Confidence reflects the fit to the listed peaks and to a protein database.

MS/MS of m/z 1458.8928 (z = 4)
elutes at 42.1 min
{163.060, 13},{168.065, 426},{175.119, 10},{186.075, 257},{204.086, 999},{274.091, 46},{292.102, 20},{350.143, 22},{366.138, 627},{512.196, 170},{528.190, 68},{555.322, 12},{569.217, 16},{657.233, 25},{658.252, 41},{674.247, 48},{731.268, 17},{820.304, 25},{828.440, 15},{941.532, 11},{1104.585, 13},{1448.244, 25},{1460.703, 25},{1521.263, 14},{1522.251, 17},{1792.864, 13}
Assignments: no assignments
Interpretation: unassigned
Observed mass: 5831.542 Da

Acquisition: The sample was digested using trypsin. Fragmentation was carried out by HCD.